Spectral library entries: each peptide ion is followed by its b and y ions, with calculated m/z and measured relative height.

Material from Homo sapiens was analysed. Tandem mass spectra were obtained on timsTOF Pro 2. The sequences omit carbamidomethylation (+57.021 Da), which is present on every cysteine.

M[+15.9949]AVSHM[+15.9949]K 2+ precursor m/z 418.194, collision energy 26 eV
294.148 839 y2+
405.180 999 b4+
431.207 999 y3+
542.239 519 b5+
617.308 959 y5+
689.275 959 b6+

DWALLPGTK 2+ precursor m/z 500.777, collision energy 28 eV
302.114 725 b2+
305.182 329 y3+
373.151 192 b3+
402.235 999 y4+
515.319 643 y5+
628.403 329 y6+
699.440 684 y7+

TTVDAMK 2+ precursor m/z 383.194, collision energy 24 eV
278.153 196 y2+
349.190 89 y3+
417.198 85 b4+
464.217 999 y4+
488.235 85 b5+
563.286 588 y5+
664.333 584 y6+

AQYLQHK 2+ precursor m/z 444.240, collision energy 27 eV
284.172 277 y2+
412.230 406 y3+
476.250 215 b4+
525.314 315 y4+
688.378 999 y5+
741.368 139 b6+
816.436 100 y6+

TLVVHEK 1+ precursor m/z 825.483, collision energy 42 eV
276.155 628 y2+
413.214 671 y3+
413.276 328 b4+
512.283 500 y4+
550.335 157 b5+
611.351 328 y5+
679.377 999 b6+

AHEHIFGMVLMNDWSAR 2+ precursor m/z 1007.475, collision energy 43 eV
338.146 278 b3+
588.289 999 b5+
735.357 198 b6+
792.379 87 b7+
879.378 389 y7+
1022.488 317 b9+

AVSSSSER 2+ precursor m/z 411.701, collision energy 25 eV
391.194 263 y3+
478.226 110 y4+
565.258 736 y5+
652.290 999 y6+
751.358 285 y7+

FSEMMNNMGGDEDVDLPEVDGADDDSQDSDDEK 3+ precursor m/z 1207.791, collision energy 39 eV
364.150 319 b3+
391.182 213 y3+
495.191 401 b4+
506.209 188 y4+
593.241 205 y5+
626.231 491 b5+
698.753 467 y13++
708.268 459 y6+
740.274 188 b6+
756.266 410 y14++
805.800 393 y15++
836.327 82 y7+
854.317 82 b7+
918.848 999 y17++
923.359 90 y8+
975.390 639 y18++
985.358 197 b8+
1032.904 393 y19++
1038.386 221 y9+
1042.379 98 b9+
1082.438 319 y20++
1099.401 287 b10+
1153.413 82 y10+
1204.473 172 y22++
1268.440 98 y11+
1396.498 205 y13+
1441.549 205 y27++
1498.571 90 y28++
1511.525 106 y14+
1564.091 90 y29++

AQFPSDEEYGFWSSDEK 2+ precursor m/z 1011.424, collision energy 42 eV
276.155 350 y2+
347.171 999 b3+
478.214 636 y4+
565.246 571 y5+
751.326 130 y6+
775.326 402 b7+
904.368 130 b8+
955.416 156 y8+
1118.479 143 y9+

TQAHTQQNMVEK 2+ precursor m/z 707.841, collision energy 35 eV
230.114 193 b2+
276.155 387 y2+
301.151 660 b3+
375.224 161 y3+
438.210 387 b4+
506.264 210 y4+
539.257 177 b5+
620.307 758 y5+
667.316 693 b6+
748.366 354 y6+
795.374 999 b7+
876.424 322 y7+
909.417 500 b8+
977.472 628 y8+
1040.458 177 b9+
1114.531 161 y9+
1139.526 226 b10+
1185.568 177 y10+

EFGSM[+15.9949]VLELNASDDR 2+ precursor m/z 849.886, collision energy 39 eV
334.140 851 b3+
405.173 999 y3+
492.205 703 y4+
563.242 833 y5+
677.285 222 y6+
780.360 204 b7+
790.369 481 y7+
909.402 444 b8+
919.412 204 y8+
1032.496 592 y9+

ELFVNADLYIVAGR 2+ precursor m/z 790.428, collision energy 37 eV
232.140 512 y2+
243.134 999 b2+
303.178 322 y3+
390.202 883 b3+
402.246 933 y4+
489.271 421 b4+
515.330 528 y5+
603.314 322 b5+
674.351 413 b6+
678.393 611 y6+
789.378 421 b7+
791.477 809 y7+
902.462 545 b8+
906.504 726 y8+
977.541 487 y9+
1091.584 438 y10+
1178.609 91 b10+
1190.653 355 y11+
1337.721 83 y12+

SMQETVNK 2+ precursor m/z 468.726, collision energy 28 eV
261.156 946 y2+
347.138 586 b3+
360.224 466 y3+
461.272 999 y4+
590.314 373 y5+
718.373 839 y6+
849.413 173 y7+

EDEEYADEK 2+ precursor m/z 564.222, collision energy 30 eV
245.077 115 b2+
276.155 448 y2+
374.119 273 b3+
391.182 393 y3+
462.219 775 y4+
503.162 284 b4+
625.283 999 y5+
666.225 262 b5+
737.262 224 b6+
754.325 453 y6+
883.368 344 y7+
998.395 186 y8+